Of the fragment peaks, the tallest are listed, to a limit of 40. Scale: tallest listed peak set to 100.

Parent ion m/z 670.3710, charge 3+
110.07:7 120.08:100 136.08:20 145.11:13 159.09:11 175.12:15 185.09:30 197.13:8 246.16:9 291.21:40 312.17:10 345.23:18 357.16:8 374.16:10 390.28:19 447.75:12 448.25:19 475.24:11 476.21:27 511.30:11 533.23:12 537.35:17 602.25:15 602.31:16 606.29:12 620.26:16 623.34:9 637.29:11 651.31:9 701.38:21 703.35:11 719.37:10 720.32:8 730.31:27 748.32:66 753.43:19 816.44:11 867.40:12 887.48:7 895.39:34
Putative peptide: [iTRAQ4plex]-SIPC[Carbamidomethyl]VLGQSGITDFVK[iTRAQ4plex]
Match confidence: probable
Mods: an iTRAQ 4-plex tag on the N-terminus, carbamidomethylation on C4 and an iTRAQ 4-plex tag on K16
Molecular formula: C84[13C]6H149N21[15N]2O26S
Calculated monoisotopic mass: 2008.0907 Da
Error: +0.2 ppm
Matched intensity: 36%
Observed mass: 2008.091 Da
Cleavage: one end was not made by the enzyme
Residues whose order the peaks leave open: S1-I2, P3-C4, L6-I11, T12-D13
Matched peaks: 120.08 Imm-F; 145.11 tag ion; 291.21 y1; 345.23 b2; 357.16 int. PC[Carbamidomethyl]V; 390.28 y2; 537.35 y3; 602.31 b4; 701.38 b5; 753.43 y5

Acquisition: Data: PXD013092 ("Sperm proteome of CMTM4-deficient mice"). Species: Mus musculus. Conditions of this sample: material: sperm; itraq mix: Cmtm4 knockout and wild type. The proteins were cleaved with trypsin. Instrument: Q Exactive.